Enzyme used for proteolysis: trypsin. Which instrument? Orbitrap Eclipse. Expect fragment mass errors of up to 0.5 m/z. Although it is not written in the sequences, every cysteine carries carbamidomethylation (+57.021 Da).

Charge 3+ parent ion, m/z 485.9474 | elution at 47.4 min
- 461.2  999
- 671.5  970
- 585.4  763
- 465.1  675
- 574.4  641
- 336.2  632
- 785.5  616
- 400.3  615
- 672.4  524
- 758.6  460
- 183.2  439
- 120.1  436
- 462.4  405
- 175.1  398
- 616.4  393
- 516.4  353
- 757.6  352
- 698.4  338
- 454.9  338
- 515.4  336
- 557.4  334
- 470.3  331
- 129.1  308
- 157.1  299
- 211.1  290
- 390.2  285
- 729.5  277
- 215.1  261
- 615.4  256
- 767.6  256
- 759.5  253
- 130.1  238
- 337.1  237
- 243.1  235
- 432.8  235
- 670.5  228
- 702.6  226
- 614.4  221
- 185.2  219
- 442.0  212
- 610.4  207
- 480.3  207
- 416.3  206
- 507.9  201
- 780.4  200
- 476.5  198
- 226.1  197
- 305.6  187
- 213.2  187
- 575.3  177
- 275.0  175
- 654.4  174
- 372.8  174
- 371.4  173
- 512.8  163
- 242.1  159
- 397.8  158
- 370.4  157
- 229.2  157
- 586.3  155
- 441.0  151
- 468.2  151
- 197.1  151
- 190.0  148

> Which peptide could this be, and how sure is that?
LRDSILSPLASQR, probability 98%

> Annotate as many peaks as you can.
175.1 is y1; 336.2 is y6++; 390.2 is y3; 432.8 is b8-H2O++; 442.0 is b8++; 461.2 is y4; 462.4 is y4 isotope; 574.4 is y5; 575.3 is y5 isotope; 585.4 is b5; 586.3 is b5 isotope; 654.4 is y6-NH3; 671.5 is y6; 672.4 is y6 isotope; 698.4 is b6; 758.6 is y7; 759.5 is y7 isotope; 785.5 is b7

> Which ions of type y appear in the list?
y1, y3, y4, y5, y6 and y7.

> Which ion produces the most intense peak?
m/z 461.2 is assigned as y4, that is, the last 4 residues (ASQR), charge 1+.